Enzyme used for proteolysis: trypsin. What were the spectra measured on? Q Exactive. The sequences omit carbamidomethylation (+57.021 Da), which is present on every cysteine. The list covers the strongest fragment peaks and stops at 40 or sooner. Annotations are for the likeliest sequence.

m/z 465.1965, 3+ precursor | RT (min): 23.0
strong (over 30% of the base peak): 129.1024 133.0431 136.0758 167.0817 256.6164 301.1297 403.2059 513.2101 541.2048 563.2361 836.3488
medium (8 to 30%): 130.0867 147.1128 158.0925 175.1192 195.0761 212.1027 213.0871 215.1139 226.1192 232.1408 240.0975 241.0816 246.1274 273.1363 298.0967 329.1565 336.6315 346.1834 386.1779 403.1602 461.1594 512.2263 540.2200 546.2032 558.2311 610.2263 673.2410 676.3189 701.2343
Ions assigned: 133.0431 (C(cam) immonium), 136.0758 (Y immonium), 158.0925 (y1-NH3), 175.1192 (y1), 215.1139 (y2-NH3), 232.1408 (y2), 240.0975 (b2-H2O), 241.0816 (b2-NH3), 273.1363 (internal-YH-CO), 298.0967 (internal-HC), 301.1297 (internal-YH), 329.1565 (y3-NH3), 346.1834 (y3), 386.1779 (y4-NH3), 403.1602 (b3-H2O), 403.2059 (y4), 461.1594 (internal-YHC), 540.2200 (b4-H2O), 541.2048 (b4-NH3), 558.2311 (b4), 563.2361 (y5), 676.3189 (y6), 701.2343 (b5-NH3), 836.3488 (y7)
Best match: QEYHCICGNGR (confidence 99%)
PTMs: only the fixed ones | Formula: C55H84N20O19S2 | Calculated monoisotopic mass: 1392.5663 Da | Error: +1.0 ppm | Matched intensity: 66% | Cleavages seen: 7 of 10 | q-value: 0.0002 | Neutral mass: 1392.568 Da | Residues the ladder does not order: Q1-H4